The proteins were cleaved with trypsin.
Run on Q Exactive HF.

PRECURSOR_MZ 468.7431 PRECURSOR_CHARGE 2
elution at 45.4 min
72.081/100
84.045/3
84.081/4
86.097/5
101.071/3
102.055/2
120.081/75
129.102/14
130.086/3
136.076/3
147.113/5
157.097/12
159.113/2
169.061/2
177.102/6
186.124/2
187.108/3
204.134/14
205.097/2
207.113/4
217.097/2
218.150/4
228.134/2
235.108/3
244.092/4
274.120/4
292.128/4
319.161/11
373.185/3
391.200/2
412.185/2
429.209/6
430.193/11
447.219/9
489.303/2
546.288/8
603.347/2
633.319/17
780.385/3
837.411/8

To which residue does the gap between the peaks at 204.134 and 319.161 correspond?
Difference 115.027, in line with aspartate (D) (residue mass 115.027).

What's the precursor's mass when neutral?
935.472 Da, found by subtracting 1.00728 from the m/z and multiplying the difference by 2.

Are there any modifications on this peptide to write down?
None to report.

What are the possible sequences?
VGFSVQDGK (99%)

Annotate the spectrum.
72.081 imm(V), 84.045 imm(Q-17), 84.081 imm(K-17), 101.071 imm(Q), 120.081 imm(F), 129.102 a2, 130.086 y1-17, 147.113 y1, 157.097 b2, 177.102 internal-GF-28, 186.124 y2-18, 187.108 y2-17, 204.134 y2, 205.097 internal-GF, 207.113 internal-FS-28, 217.097 internal-FS-18, 228.134 internal-VQ, 235.108 internal-FS, 244.092 internal-QD, 274.120 internal-GFS-18, 292.128 internal-GFS, 319.161 y3, 373.185 b4-18, 391.200 b4, 429.209 y4-18, 430.193 y4-17, 447.219 y4, 546.288 y5, 633.319 y6, 780.385 y7, 837.411 y8

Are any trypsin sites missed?
None were missed.